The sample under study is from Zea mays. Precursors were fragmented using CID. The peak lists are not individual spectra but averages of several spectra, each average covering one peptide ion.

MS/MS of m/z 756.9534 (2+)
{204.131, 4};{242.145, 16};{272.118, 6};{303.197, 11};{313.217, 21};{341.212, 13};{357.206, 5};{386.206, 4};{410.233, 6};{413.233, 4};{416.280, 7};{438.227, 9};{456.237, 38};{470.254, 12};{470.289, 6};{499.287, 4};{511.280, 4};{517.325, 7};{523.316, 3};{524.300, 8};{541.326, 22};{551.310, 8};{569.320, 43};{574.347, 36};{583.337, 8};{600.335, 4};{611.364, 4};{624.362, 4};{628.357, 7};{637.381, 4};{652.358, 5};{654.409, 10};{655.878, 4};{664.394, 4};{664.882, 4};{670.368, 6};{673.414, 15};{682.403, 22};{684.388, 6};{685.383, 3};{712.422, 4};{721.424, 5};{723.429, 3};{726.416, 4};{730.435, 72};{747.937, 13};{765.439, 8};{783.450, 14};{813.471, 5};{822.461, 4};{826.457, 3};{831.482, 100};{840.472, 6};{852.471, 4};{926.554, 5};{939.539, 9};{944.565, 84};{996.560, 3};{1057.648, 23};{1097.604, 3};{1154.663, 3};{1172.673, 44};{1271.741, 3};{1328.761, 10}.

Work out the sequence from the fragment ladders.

Precursor record: m/z 756.9534 | charge 2+ | neutral mass 1511.892 Da.

y series, reading in from the C-terminus, initial value water plus a proton (19.018):
y2 204.131: +185.113 = a gap, perhaps G + K
y3 303.197: +99.066 = V
y4 416.280: +113.083 = L/I
y5 517.325: +101.045 = T
y6 574.347: +57.022 = G
y7 673.414: +99.067 = V
y8 730.435: +57.021 = G
y9 831.482: +101.047 = T
y10 944.565: +113.083 = L/I
y11 1057.648: +113.083 = L/I
y12 1172.673: +115.025 = D
y13 1271.741: +99.068 = V
y14 1328.761: +57.020 = G
The gap from the last y ion to the whole peptide (MH+) is 184.14, which corresponds to a gap, perhaps A + L/I

b series | from N-terminus | start H+ (1.007):
b(n) 242.145: +241.138 = a gap, perhaps L/I + Q
b(n) 341.212: +99.067 = V
b(n) 456.237: +115.025 = D
b(n) 569.320: +113.083 = L/I
b(n) 682.403: +113.083 = L/I
b(n) 783.450: +101.047 = T
b(n) 840.472: +57.022 = G
b(n) 939.539: +99.067 = V
b(n) 996.560: +57.021 = G
b(n) 1097.604: +101.044 = T

Partial sequence: [184.14 Da]GVDLLTGVGTLV[185.113 Da]. L = Leu or Ile.

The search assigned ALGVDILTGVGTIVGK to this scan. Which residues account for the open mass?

AL weighs 184.121, for the gap of 184.14.
GK weighs 185.116, for the gap of 185.113.
Whole peptide: calculated 1511.892 Da, measured 1511.892.

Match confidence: firm, 99%
Peak assignments:
y2: 204.131
b3: 242.145
int(GVD): 272.118
y3: 303.197
a4: 313.217
b4: 341.212
y8-17(2+): 357.206
y4: 416.280
b5-18: 438.227
b5: 456.237
y5: 517.325
a6: 541.326
b6-18: 551.310
b6: 569.320
y6: 574.347
a7: 654.409
y14-18(2+): 655.878
b7-18: 664.394
y14(2+): 664.882
y7: 673.414
b7: 682.403
y8-18: 712.422
y15(2+): 721.424
y8: 730.435
precursor-18(2+): 747.937
b8-18: 765.439
b8: 783.450
y9-18: 813.471
b9-18: 822.461
y9: 831.482
b9: 840.472
y10-18: 926.554
b10: 939.539
y10: 944.565
b11: 996.560
y11: 1057.648
b12: 1097.604
y12-18: 1154.663
y12: 1172.673
y13: 1271.741
y14: 1328.761